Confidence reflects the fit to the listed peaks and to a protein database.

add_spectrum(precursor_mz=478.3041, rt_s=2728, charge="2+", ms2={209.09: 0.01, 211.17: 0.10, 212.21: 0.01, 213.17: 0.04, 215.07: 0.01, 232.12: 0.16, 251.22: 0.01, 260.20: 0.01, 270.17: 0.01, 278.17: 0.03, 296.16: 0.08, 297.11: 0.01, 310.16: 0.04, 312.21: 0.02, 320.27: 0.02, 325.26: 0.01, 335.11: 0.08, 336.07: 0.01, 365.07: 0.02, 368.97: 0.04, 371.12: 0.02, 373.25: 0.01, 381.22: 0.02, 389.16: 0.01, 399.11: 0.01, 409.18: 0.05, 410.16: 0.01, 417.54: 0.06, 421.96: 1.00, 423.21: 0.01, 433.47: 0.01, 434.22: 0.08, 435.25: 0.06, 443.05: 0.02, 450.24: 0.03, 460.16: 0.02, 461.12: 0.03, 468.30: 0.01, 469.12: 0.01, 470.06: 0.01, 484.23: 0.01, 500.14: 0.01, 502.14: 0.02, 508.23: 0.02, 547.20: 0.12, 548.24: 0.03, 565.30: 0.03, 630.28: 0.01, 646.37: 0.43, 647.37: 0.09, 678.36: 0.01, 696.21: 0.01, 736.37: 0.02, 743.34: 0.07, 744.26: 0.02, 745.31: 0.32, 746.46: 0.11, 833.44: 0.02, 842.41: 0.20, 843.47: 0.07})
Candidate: LPVVLVGMK, probability 99%
Molecular formula: C45H82N10O10S; Calculated monoisotopic mass: 954.5936 Da; Error: +0.0 ppm; Explained intensity: 72%; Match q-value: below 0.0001; Taxon: Bacillus subtilis; Precursor neutral mass: 954.594 Da; Residues whose order the peaks leave open: M8-K9
Fragment matches: b2 = 211.17, y2 = 278.17, b3 = 310.16, y3 = 335.11, a4 = 381.22, b4 = 409.18, b4 iso1 = 410.16, y8++ = 421.96, y4 = 434.22, y5 = 547.20, y5 iso1 = 548.24, y6 = 646.37, y6 iso1 = 647.37, y7 = 745.31, y7 iso1 = 746.46, y8 = 842.41, y8 iso1 = 843.47

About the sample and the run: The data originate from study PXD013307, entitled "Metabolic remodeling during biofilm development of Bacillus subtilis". Material from Bacillus subtilis subsp. subtilis NCIB 3610 = ATCC 6051 = DSM 10 was analysed. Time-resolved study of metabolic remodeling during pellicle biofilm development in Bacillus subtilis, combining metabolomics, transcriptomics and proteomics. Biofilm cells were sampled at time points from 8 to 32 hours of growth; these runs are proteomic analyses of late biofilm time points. Experimental condition: strain: NCIB 3610; material: pellicle biofilm cells; time: 28 h. The enzyme used for digestion was trypsin. Frag. method: HCD. Fragment tolerance: 0.5 m/z.